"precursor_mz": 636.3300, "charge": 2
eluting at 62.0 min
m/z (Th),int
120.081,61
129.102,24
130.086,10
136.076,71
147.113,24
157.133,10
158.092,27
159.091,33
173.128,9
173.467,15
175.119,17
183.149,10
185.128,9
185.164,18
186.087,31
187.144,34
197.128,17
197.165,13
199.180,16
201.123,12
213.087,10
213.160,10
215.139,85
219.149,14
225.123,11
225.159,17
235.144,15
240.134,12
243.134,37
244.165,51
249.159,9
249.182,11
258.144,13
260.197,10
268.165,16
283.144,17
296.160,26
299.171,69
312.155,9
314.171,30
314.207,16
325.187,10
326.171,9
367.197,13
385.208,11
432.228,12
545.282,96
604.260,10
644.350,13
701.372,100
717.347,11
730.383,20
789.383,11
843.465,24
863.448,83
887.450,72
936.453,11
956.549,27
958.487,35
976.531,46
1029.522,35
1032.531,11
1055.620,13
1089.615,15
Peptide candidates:
1. ELAAWGVPWSR | confident
Mods: none
Formula: C60H86N16O15
Error: -0.3 ppm
Bond coverage: 7 of 10
Order taken from the database: E1-L2, P8-S10
Marked peaks: y1-NH3 = 158.092; W immonium = 159.091; y1 = 175.119; a2 = 215.139; b2-H2O = 225.123; b2 = 243.134; b3-H2O = 296.160; b3 = 314.171; b4-H2O = 367.197; b4 = 385.208; y4 = 545.282; y5 = 644.350; y6 = 701.372; y7 = 887.450; y8 = 958.487; y9 = 1029.522

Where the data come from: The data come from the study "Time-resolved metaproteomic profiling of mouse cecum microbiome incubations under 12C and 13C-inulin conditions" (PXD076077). The proteins underwent trypsin digestion. The instrument was Orbitrap Fusion, and the fragmentation method was HCD.